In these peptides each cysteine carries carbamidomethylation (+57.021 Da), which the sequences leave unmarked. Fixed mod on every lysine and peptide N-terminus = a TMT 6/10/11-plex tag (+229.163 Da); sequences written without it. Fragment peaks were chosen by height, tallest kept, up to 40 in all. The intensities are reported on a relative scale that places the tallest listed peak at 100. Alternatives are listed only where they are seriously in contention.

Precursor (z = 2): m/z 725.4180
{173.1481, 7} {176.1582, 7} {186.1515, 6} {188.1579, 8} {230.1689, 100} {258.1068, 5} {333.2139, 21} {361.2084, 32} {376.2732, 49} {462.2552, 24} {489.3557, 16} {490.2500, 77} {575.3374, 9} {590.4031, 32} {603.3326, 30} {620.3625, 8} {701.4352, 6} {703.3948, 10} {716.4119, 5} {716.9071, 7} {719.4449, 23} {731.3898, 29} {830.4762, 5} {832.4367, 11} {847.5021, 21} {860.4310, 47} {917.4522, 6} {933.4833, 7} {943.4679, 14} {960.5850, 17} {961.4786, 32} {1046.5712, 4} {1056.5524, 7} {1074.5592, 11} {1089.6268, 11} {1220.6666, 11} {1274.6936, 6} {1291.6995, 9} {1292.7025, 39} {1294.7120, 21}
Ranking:
1. MELQETIK - 99%
Modified residues: only the fixed ones
Molecular formula: C58[13C]8H114N12[15N]2O19S
Precursor mass error: -6.9 ppm
Share of listed intensity explained: 84%
Bonds covered: 7 of 7
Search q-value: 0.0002
Observed mass: 1448.821 Da
Order not fixed by the main ion series: none
Peak assignments:
whole tag 230.1689
b2 490.2500
y1 376.2732
b5 860.4310
y3 590.4031
b6 961.4786
b1 361.2084
b3 603.3326
b4 731.3898
a2 462.2552
y4 719.4449
y5 847.5021
a1 333.2139
y6 960.5850
y2 489.3557
b6-H2O 943.4679
a5 832.4367
b7 1074.5592
y7 1089.6268
a4 703.3948
a3 575.3374
a6 933.4833
b7-H2O 1056.5524
prec-NH3²⁺ 716.9071
y4-H2O 701.4352
y5-NH3 830.4762
prec-H2O²⁺ 716.4119
internal-QE 258.1068
a7 1046.5712

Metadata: Cleaved with trypsin. Ions fragmented via HCD.